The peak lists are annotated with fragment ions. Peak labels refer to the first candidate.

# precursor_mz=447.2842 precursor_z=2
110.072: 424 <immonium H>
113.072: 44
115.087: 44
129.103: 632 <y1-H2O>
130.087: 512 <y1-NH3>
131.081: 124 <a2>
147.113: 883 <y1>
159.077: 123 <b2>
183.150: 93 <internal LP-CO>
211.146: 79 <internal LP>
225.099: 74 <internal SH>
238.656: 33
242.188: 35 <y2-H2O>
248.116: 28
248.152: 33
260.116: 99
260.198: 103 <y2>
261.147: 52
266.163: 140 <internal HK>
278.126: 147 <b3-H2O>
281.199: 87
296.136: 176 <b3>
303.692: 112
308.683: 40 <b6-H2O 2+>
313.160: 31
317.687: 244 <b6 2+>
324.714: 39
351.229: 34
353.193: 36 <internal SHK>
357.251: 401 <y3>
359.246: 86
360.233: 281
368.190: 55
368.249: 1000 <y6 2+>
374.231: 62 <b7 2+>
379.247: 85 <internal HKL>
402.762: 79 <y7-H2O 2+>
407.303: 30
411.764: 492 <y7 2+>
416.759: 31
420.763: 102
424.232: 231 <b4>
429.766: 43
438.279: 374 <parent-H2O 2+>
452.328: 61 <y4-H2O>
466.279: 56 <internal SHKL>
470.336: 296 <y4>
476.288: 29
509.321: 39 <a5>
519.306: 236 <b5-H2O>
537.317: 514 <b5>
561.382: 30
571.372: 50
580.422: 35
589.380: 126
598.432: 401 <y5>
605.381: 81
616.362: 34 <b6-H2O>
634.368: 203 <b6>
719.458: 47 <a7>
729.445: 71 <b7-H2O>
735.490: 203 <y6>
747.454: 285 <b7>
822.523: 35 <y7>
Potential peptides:
1. ASHKLPIK [confident]
Share of listed intensity explained: 85%; Cleavages seen: 7 of 7; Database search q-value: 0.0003; Neutral mass: 892.554 Da

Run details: The sample was sourced from Desulfofundulus sp. TPOSR. Sample details: strain: TPOSR (DSM 110707); genome: GCF_011393055.1; material: cells; treatment: lactate (20 mM) as electron donor; time: mid-exponential phase. The digestion used trypsin. MS/MS on Orbitrap Exploris 480, fragmentation by HCD.